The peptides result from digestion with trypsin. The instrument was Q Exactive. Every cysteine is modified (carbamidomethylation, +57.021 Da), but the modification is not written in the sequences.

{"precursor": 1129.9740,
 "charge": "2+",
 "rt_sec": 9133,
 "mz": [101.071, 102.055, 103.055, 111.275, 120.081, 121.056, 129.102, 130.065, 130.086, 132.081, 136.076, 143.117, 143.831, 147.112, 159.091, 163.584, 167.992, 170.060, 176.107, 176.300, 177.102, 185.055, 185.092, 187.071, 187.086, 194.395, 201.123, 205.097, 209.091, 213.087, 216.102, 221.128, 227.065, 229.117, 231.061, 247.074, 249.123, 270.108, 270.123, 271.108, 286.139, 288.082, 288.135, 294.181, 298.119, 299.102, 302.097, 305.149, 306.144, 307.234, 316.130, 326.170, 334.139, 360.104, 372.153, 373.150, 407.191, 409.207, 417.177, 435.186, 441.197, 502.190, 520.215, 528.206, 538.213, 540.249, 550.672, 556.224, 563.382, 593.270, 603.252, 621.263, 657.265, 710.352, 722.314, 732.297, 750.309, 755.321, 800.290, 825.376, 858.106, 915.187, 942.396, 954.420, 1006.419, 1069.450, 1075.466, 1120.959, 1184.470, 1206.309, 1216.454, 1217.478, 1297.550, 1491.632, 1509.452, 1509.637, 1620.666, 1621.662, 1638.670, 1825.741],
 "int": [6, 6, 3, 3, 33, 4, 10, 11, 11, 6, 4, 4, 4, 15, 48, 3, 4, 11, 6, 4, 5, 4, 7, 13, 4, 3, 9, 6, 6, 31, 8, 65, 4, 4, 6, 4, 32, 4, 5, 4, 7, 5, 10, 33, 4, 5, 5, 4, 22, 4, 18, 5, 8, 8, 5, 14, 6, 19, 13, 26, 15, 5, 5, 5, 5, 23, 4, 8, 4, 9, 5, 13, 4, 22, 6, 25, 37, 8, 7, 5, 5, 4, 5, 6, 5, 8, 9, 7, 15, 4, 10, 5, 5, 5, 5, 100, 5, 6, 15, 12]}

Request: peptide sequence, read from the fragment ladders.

With a charge of 2+, the precursor at m/z 1129.9740 amounts to 2257.933 Da as a neutral molecule.

Stepping through the y ions from the C-terminus, beginning from water plus a proton (19.018):
y1 147.112: +128.094 = K
y2 294.181: +147.069 = F
y3 409.207: +115.026 = D
y4 540.249: +131.042 = M
y6 710.352: +170.103 = a gap that fits A + V, or G + L/I (order open)
y7 825.376: +115.024 = D
y8 954.420: +129.044 = E
y9 1069.450: +115.030 = D
y10 1184.470: +115.020 = D
y11 1297.550: +113.080 = L/I
y13 1509.637: +212.087 = a gap that fits D + P (order open)
y14 1638.670: +129.033 = E
From the final y ion to the full peptide (MH+): 620.27 = a gap that this step does not resolve

b series (read from the N-terminus; start 1.007, a proton):
b2 249.123: +248.116 = a gap that fits F + T (order open)
b3 306.144: +57.021 = G
b4 435.186: +129.042 = E
b5 621.263: +186.077 = W
b6 750.309: +129.046 = E
b? 1075.466: +325.157 = a gap that this step does not resolve

Combined: [248.116]GEWE[212.087]LDDED[170.103]MDFK. These steps give only the mass of each gap. Mass does not tell L from I, so L stands for either.

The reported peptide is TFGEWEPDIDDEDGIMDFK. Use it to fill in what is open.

TF weighs 248.116, for the gap of 248.116.
PD weighs 212.080, for the gap of 212.087.
GI weighs 170.106, for the gap of 170.103.
Whole peptide: calculated 2257.936 Da, measured 2257.933.

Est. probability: 0.99
Ion assignments:
immonium E 102.055
immonium F 120.081
y1-H2O 129.102
y1-NH3 130.086
y1 147.112
immonium W 159.091
internal-FG-CO 177.102
internal-PD-CO 185.092
internal-GE 187.071
internal-DI-CO 201.123
internal-FG 205.097
internal-PD 213.087
a2 221.128
internal-DI 229.117
internal-DD 231.061
internal-MD 247.074
b2 249.123
internal-DGI 286.139
b3-H2O 288.135
y2 294.181
internal-EW-H2O 298.119
internal-EDG 302.097
b3 306.144
internal-EW 316.130
internal-PDI 326.170
internal-FGE 334.139
internal-DDE 360.104
internal-GEW 373.150
a4 407.191
y3 409.207
b4-H2O 417.177
b4 435.186
internal-PDID 441.197
internal-GEWE 502.190
internal-FGEW 520.215
internal-WEPD 528.206
y4 540.249
internal-PDIDD 556.224
a5 593.270
b5-H2O 603.252
b5 621.263
y6 710.352
a6 722.314
b6-H2O 732.297
b6 750.309
y13²⁺ 755.321
y7 825.376
y8 954.420
y9 1069.450
b9 1075.466
p-H2O²⁺ 1120.959
y10 1184.470
y11 1297.550
y13-H2O 1491.632
y13 1509.637
y14-H2O 1620.666
y14-NH3 1621.662
y14 1638.670